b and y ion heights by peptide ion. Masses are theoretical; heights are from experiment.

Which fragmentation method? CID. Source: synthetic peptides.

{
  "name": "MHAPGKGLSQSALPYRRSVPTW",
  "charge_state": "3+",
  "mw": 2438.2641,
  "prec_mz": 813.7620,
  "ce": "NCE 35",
  "data": [
  {"mz": 269.11, "intensity": 63, "assignment": "b2"},
  {"mz": 306.14, "intensity": 1, "assignment": "y2"},
  {"mz": 340.14, "intensity": 77, "assignment": "b3"},
  {"mz": 340.17, "intensity": 77, "assignment": "b7²⁺"},
  {"mz": 403.20, "intensity": 3, "assignment": "y3"},
  {"mz": 494.22, "intensity": 1, "assignment": "b5"},
  {"mz": 502.27, "intensity": 1, "assignment": "y4"},
  {"mz": 581.31, "intensity": 4, "assignment": "y9²⁺"},
  {"mz": 583.29, "intensity": 1, "assignment": "b12²⁺"},
  {"mz": 589.30, "intensity": 1, "assignment": "y5"},
  {"mz": 622.31, "intensity": 4, "assignment": "b6"},
  {"mz": 637.85, "intensity": 2, "assignment": "y10²⁺"},
  {"mz": 639.83, "intensity": 2, "assignment": "b13²⁺"},
  {"mz": 673.37, "intensity": 2, "assignment": "y11²⁺"},
  {"mz": 679.33, "intensity": 2, "assignment": "b7"},
  {"mz": 688.36, "intensity": 1, "assignment": "b14²⁺"},
  {"mz": 716.89, "intensity": 1, "assignment": "y12²⁺"},
  {"mz": 745.40, "intensity": 5, "assignment": "y6"},
  {"mz": 780.92, "intensity": 4, "assignment": "y13²⁺"},
  {"mz": 792.42, "intensity": 13, "assignment": "b8"},
  {"mz": 824.43, "intensity": 9, "assignment": "y14²⁺"},
  {"mz": 879.45, "intensity": 1, "assignment": "b9"},
  {"mz": 880.98, "intensity": 12, "assignment": "y15²⁺"},
  {"mz": 901.50, "intensity": 1, "assignment": "y7"},
  {"mz": 909.49, "intensity": 90, "assignment": "y16²⁺"},
  {"mz": 973.53, "intensity": 14, "assignment": "y17²⁺"},
  {"mz": 1002.04, "intensity": 36, "assignment": "y18²⁺"},
  {"mz": 1007.51, "intensity": 1, "assignment": "b10"},
  {"mz": 1019.04, "intensity": 8, "assignment": "b19²⁺"},
  {"mz": 1050.57, "intensity": 999, "assignment": "y19²⁺"},
  {"mz": 1086.09, "intensity": 472, "assignment": "y20²⁺"},
  {"mz": 1118.09, "intensity": 1, "assignment": "b21²⁺"},
  {"mz": 1154.62, "intensity": 24, "assignment": "y21²⁺"},
  {"mz": 1161.62, "intensity": 1, "assignment": "y9"},
  {"mz": 1278.66, "intensity": 1, "assignment": "b13"},
  {"mz": 1345.74, "intensity": 1, "assignment": "y11"}
]
}

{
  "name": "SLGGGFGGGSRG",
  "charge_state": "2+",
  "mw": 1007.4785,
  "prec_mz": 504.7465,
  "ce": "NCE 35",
  "data": [
  {"mz": 201.12, "intensity": 186, "assignment": "b2"},
  {"mz": 232.14, "intensity": 16, "assignment": "y2"},
  {"mz": 258.14, "intensity": 46, "assignment": "b3"},
  {"mz": 315.17, "intensity": 32, "assignment": "b4"},
  {"mz": 319.16, "intensity": 78, "assignment": "y7²⁺"},
  {"mz": 319.17, "intensity": 78, "assignment": "y3"},
  {"mz": 347.67, "intensity": 27, "assignment": "y8²⁺"},
  {"mz": 372.19, "intensity": 40, "assignment": "b5"},
  {"mz": 376.18, "intensity": 109, "assignment": "y9²⁺"},
  {"mz": 376.19, "intensity": 109, "assignment": "y4"},
  {"mz": 404.69, "intensity": 547, "assignment": "y10²⁺"},
  {"mz": 433.22, "intensity": 193, "assignment": "y5"},
  {"mz": 461.23, "intensity": 71, "assignment": "y11²⁺"},
  {"mz": 467.23, "intensity": 233, "assignment": "b11²⁺"},
  {"mz": 490.24, "intensity": 678, "assignment": "y6"},
  {"mz": 519.26, "intensity": 80, "assignment": "b6"},
  {"mz": 576.28, "intensity": 33, "assignment": "b7"},
  {"mz": 633.30, "intensity": 15, "assignment": "b8"},
  {"mz": 637.31, "intensity": 188, "assignment": "y7"},
  {"mz": 690.32, "intensity": 12, "assignment": "b9"},
  {"mz": 694.33, "intensity": 126, "assignment": "y8"},
  {"mz": 751.35, "intensity": 141, "assignment": "y9"},
  {"mz": 777.35, "intensity": 7, "assignment": "b10"},
  {"mz": 808.37, "intensity": 999, "assignment": "y10"},
  {"mz": 921.45, "intensity": 2, "assignment": "y11"},
  {"mz": 933.45, "intensity": 1, "assignment": "b11"}
]
}

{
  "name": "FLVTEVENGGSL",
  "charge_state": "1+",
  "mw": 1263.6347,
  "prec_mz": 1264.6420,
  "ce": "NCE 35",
  "data": [
  {"mz": 360.23, "intensity": 10, "assignment": "b3"},
  {"mz": 447.22, "intensity": 18, "assignment": "y5"},
  {"mz": 461.28, "intensity": 19, "assignment": "b4"},
  {"mz": 576.26, "intensity": 180, "assignment": "y6"},
  {"mz": 590.32, "intensity": 175, "assignment": "b5"},
  {"mz": 675.33, "intensity": 225, "assignment": "y7"},
  {"mz": 689.39, "intensity": 316, "assignment": "b6"},
  {"mz": 804.37, "intensity": 142, "assignment": "y8"},
  {"mz": 818.43, "intensity": 416, "assignment": "b7"},
  {"mz": 905.42, "intensity": 300, "assignment": "y9"},
  {"mz": 932.47, "intensity": 398, "assignment": "b8"},
  {"mz": 989.49, "intensity": 584, "assignment": "b9"},
  {"mz": 1004.49, "intensity": 168, "assignment": "y10"},
  {"mz": 1046.52, "intensity": 505, "assignment": "b10"},
  {"mz": 1117.57, "intensity": 44, "assignment": "y11"},
  {"mz": 1133.55, "intensity": 999, "assignment": "b11"}
]
}

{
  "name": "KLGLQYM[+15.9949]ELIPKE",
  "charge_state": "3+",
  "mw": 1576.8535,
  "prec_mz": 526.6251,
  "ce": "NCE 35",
  "data": [
  {"mz": 148.06, "intensity": 1, "assignment": "y1"},
  {"mz": 187.11, "intensity": 7, "assignment": "y3²⁺"},
  {"mz": 242.19, "intensity": 29, "assignment": "b2"},
  {"mz": 243.65, "intensity": 12, "assignment": "y4²⁺"},
  {"mz": 270.68, "intensity": 7, "assignment": "b5²⁺"},
  {"mz": 276.16, "intensity": 32, "assignment": "y2"},
  {"mz": 299.21, "intensity": 8, "assignment": "b3"},
  {"mz": 300.19, "intensity": 14, "assignment": "y5²⁺"},
  {"mz": 352.21, "intensity": 10, "assignment": "b6²⁺"},
  {"mz": 364.71, "intensity": 10, "assignment": "y6²⁺"},
  {"mz": 373.21, "intensity": 999, "assignment": "y3"},
  {"mz": 412.29, "intensity": 151, "assignment": "b4"},
  {"mz": 425.73, "intensity": 160, "assignment": "b7²⁺"},
  {"mz": 438.23, "intensity": 89, "assignment": "y7²⁺"},
  {"mz": 486.29, "intensity": 368, "assignment": "y4"},
  {"mz": 490.25, "intensity": 123, "assignment": "b8²⁺"},
  {"mz": 519.76, "intensity": 17, "assignment": "y8²⁺"},
  {"mz": 540.35, "intensity": 90, "assignment": "b5"},
  {"mz": 546.79, "intensity": 199, "assignment": "b9²⁺"},
  {"mz": 583.79, "intensity": 35, "assignment": "y9²⁺"},
  {"mz": 599.38, "intensity": 132, "assignment": "y5"},
  {"mz": 603.33, "intensity": 657, "assignment": "b10²⁺"},
  {"mz": 640.33, "intensity": 7, "assignment": "y10²⁺"},
  {"mz": 651.86, "intensity": 47, "assignment": "b11²⁺"},
  {"mz": 668.84, "intensity": 26, "assignment": "y11²⁺"},
  {"mz": 703.41, "intensity": 76, "assignment": "b6"},
  {"mz": 715.91, "intensity": 221, "assignment": "b12²⁺"},
  {"mz": 725.39, "intensity": 15, "assignment": "y12²⁺"},
  {"mz": 728.42, "intensity": 163, "assignment": "y6"},
  {"mz": 850.45, "intensity": 24, "assignment": "b7"},
  {"mz": 875.45, "intensity": 14, "assignment": "y7"},
  {"mz": 979.49, "intensity": 42, "assignment": "b8"},
  {"mz": 1038.52, "intensity": 6, "assignment": "y8"},
  {"mz": 1092.58, "intensity": 57, "assignment": "b9"},
  {"mz": 1166.58, "intensity": 1, "assignment": "y9"},
  {"mz": 1205.66, "intensity": 27, "assignment": "b10"}
]
}

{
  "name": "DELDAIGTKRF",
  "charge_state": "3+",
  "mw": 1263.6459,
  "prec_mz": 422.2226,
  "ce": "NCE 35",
  "data": [
  {"mz": 166.09, "intensity": 2, "assignment": "y1"},
  {"mz": 245.08, "intensity": 154, "assignment": "b2"},
  {"mz": 276.17, "intensity": 1, "assignment": "y4²⁺"},
  {"mz": 304.68, "intensity": 17, "assignment": "y5²⁺"},
  {"mz": 322.19, "intensity": 5, "assignment": "y2"},
  {"mz": 358.16, "intensity": 16, "assignment": "b3"},
  {"mz": 361.22, "intensity": 11, "assignment": "y6²⁺"},
  {"mz": 396.74, "intensity": 98, "assignment": "y7²⁺"},
  {"mz": 450.28, "intensity": 1, "assignment": "y3"},
  {"mz": 454.25, "intensity": 202, "assignment": "y8²⁺"},
  {"mz": 473.19, "intensity": 2, "assignment": "b4"},
  {"mz": 510.80, "intensity": 999, "assignment": "y9²⁺"},
  {"mz": 544.22, "intensity": 1, "assignment": "b5"},
  {"mz": 550.29, "intensity": 3, "assignment": "b10²⁺"},
  {"mz": 551.33, "intensity": 4, "assignment": "y4"},
  {"mz": 575.32, "intensity": 11, "assignment": "y10²⁺"},
  {"mz": 608.35, "intensity": 3, "assignment": "y5"},
  {"mz": 657.31, "intensity": 1, "assignment": "b6"},
  {"mz": 714.33, "intensity": 1, "assignment": "b7"},
  {"mz": 721.44, "intensity": 1, "assignment": "y6"},
  {"mz": 792.47, "intensity": 1, "assignment": "y7"},
  {"mz": 907.50, "intensity": 1, "assignment": "y8"},
  {"mz": 1020.58, "intensity": 1, "assignment": "y9"}
]
}

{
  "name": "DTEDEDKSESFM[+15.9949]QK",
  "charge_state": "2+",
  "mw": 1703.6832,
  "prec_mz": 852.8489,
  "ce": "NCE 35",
  "data": [
  {"mz": 275.17, "intensity": 21, "assignment": "y2"},
  {"mz": 346.12, "intensity": 34, "assignment": "b3"},
  {"mz": 417.16, "intensity": 3, "assignment": "b7²⁺"},
  {"mz": 422.21, "intensity": 90, "assignment": "y3"},
  {"mz": 461.15, "intensity": 77, "assignment": "b4"},
  {"mz": 500.74, "intensity": 36, "assignment": "y8²⁺"},
  {"mz": 525.20, "intensity": 4, "assignment": "b9²⁺"},
  {"mz": 558.26, "intensity": 49, "assignment": "y9²⁺"},
  {"mz": 568.71, "intensity": 8, "assignment": "b10²⁺"},
  {"mz": 569.28, "intensity": 80, "assignment": "y4"},
  {"mz": 590.19, "intensity": 119, "assignment": "b5"},
  {"mz": 622.78, "intensity": 131, "assignment": "y10²⁺"},
  {"mz": 642.25, "intensity": 11, "assignment": "b11²⁺"},
  {"mz": 656.31, "intensity": 320, "assignment": "y5"},
  {"mz": 680.29, "intensity": 319, "assignment": "y11²⁺"},
  {"mz": 705.22, "intensity": 172, "assignment": "b6"},
  {"mz": 779.80, "intensity": 12, "assignment": "b13²⁺"},
  {"mz": 785.35, "intensity": 153, "assignment": "y6"},
  {"mz": 795.34, "intensity": 999, "assignment": "y13²⁺"},
  {"mz": 833.32, "intensity": 51, "assignment": "b7"},
  {"mz": 872.38, "intensity": 435, "assignment": "y7"},
  {"mz": 920.35, "intensity": 108, "assignment": "b8"},
  {"mz": 1000.48, "intensity": 380, "assignment": "y8"},
  {"mz": 1049.39, "intensity": 218, "assignment": "b9"},
  {"mz": 1115.50, "intensity": 238, "assignment": "y9"},
  {"mz": 1136.42, "intensity": 68, "assignment": "b10"},
  {"mz": 1244.55, "intensity": 105, "assignment": "y10"},
  {"mz": 1283.49, "intensity": 82, "assignment": "b11"},
  {"mz": 1359.57, "intensity": 73, "assignment": "y11"},
  {"mz": 1430.53, "intensity": 54, "assignment": "b12"},
  {"mz": 1488.62, "intensity": 15, "assignment": "y12"},
  {"mz": 1558.58, "intensity": 42, "assignment": "b13"}
]
}

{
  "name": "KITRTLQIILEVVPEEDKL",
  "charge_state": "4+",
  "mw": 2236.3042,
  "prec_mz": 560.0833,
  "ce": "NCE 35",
  "data": [
  {"mz": 167.12, "intensity": 1, "assignment": "b4³⁺"},
  {"mz": 172.12, "intensity": 1, "assignment": "b3²⁺"},
  {"mz": 238.49, "intensity": 1, "assignment": "b6³⁺"},
  {"mz": 242.19, "intensity": 2, "assignment": "b2"},
  {"mz": 250.17, "intensity": 1, "assignment": "b4²⁺"},
  {"mz": 252.64, "intensity": 1, "assignment": "y4²⁺"},
  {"mz": 260.20, "intensity": 6, "assignment": "y2"},
  {"mz": 281.18, "intensity": 1, "assignment": "b7³⁺"},
  {"mz": 317.16, "intensity": 1, "assignment": "y5²⁺"},
  {"mz": 343.23, "intensity": 4, "assignment": "b3"},
  {"mz": 356.57, "intensity": 16, "assignment": "b9³⁺"},
  {"mz": 357.24, "intensity": 13, "assignment": "b6²⁺"},
  {"mz": 365.68, "intensity": 588, "assignment": "y6²⁺"},
  {"mz": 375.22, "intensity": 7, "assignment": "y3"},
  {"mz": 394.26, "intensity": 3, "assignment": "b10³⁺"},
  {"mz": 415.22, "intensity": 43, "assignment": "y7²⁺"},
  {"mz": 421.27, "intensity": 4, "assignment": "b7²⁺"},
  {"mz": 437.28, "intensity": 18, "assignment": "b11³⁺"},
  {"mz": 464.75, "intensity": 3, "assignment": "y8²⁺"},
  {"mz": 477.81, "intensity": 2, "assignment": "b8²⁺"},
  {"mz": 499.34, "intensity": 5, "assignment": "b4"},
  {"mz": 529.27, "intensity": 8, "assignment": "y9²⁺"},
  {"mz": 534.35, "intensity": 12, "assignment": "b9²⁺"},
  {"mz": 578.69, "intensity": 6, "assignment": "b15³⁺"},
  {"mz": 585.82, "intensity": 4, "assignment": "y10²⁺"},
  {"mz": 590.89, "intensity": 9, "assignment": "b10²⁺"},
  {"mz": 600.38, "intensity": 6, "assignment": "b5"},
  {"mz": 621.70, "intensity": 4, "assignment": "b16³⁺"},
  {"mz": 632.37, "intensity": 4, "assignment": "y16³⁺"},
  {"mz": 633.31, "intensity": 27, "assignment": "y5"},
  {"mz": 642.36, "intensity": 3, "assignment": "y11²⁺"},
  {"mz": 655.41, "intensity": 170, "assignment": "b11²⁺"},
  {"mz": 660.05, "intensity": 17, "assignment": "b17³⁺"},
  {"mz": 666.05, "intensity": 8, "assignment": "y17³⁺"},
  {"mz": 698.90, "intensity": 10, "assignment": "y12²⁺"},
  {"mz": 704.95, "intensity": 898, "assignment": "b12²⁺"},
  {"mz": 713.47, "intensity": 5, "assignment": "b6"},
  {"mz": 730.36, "intensity": 520, "assignment": "y6"},
  {"mz": 754.48, "intensity": 999, "assignment": "b13²⁺"},
  {"mz": 819.47, "intensity": 2, "assignment": "y14²⁺"},
  {"mz": 829.43, "intensity": 10, "assignment": "y7"},
  {"mz": 841.53, "intensity": 1, "assignment": "b7"},
  {"mz": 867.53, "intensity": 1, "assignment": "b15²⁺"},
  {"mz": 928.50, "intensity": 2, "assignment": "y8"},
  {"mz": 932.05, "intensity": 3, "assignment": "b16²⁺"},
  {"mz": 954.61, "intensity": 1, "assignment": "b8"},
  {"mz": 989.56, "intensity": 12, "assignment": "b17²⁺"},
  {"mz": 998.57, "intensity": 1, "assignment": "y17²⁺"},
  {"mz": 1053.61, "intensity": 1, "assignment": "b18²⁺"},
  {"mz": 1057.54, "intensity": 1, "assignment": "y9"},
  {"mz": 1067.69, "intensity": 1, "assignment": "b9"},
  {"mz": 1170.63, "intensity": 1, "assignment": "y10"},
  {"mz": 1180.78, "intensity": 1, "assignment": "b10"},
  {"mz": 1507.96, "intensity": 1, "assignment": "b13"}
]
}

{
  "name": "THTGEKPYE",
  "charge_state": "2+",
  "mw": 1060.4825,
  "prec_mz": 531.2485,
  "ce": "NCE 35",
  "data": [
  {"mz": 199.10, "intensity": 3, "assignment": "b4²⁺"},
  {"mz": 239.11, "intensity": 577, "assignment": "b2"},
  {"mz": 311.12, "intensity": 24, "assignment": "y2"},
  {"mz": 333.16, "intensity": 1, "assignment": "y5²⁺"},
  {"mz": 340.16, "intensity": 152, "assignment": "b3"},
  {"mz": 376.19, "intensity": 6, "assignment": "b7²⁺"},
  {"mz": 397.18, "intensity": 9, "assignment": "b4"},
  {"mz": 408.18, "intensity": 156, "assignment": "y3"},
  {"mz": 412.20, "intensity": 9, "assignment": "y7²⁺"},
  {"mz": 457.72, "intensity": 147, "assignment": "b8²⁺"},
  {"mz": 480.72, "intensity": 173, "assignment": "y8²⁺"},
  {"mz": 526.23, "intensity": 8, "assignment": "b5"},
  {"mz": 536.27, "intensity": 17, "assignment": "y4"},
  {"mz": 654.32, "intensity": 107, "assignment": "b6"},
  {"mz": 665.31, "intensity": 21, "assignment": "y5"},
  {"mz": 722.34, "intensity": 408, "assignment": "y6"},
  {"mz": 751.37, "intensity": 13, "assignment": "b7"},
  {"mz": 823.38, "intensity": 999, "assignment": "y7"},
  {"mz": 914.44, "intensity": 38, "assignment": "b8"},
  {"mz": 960.44, "intensity": 1, "assignment": "y8"}
]
}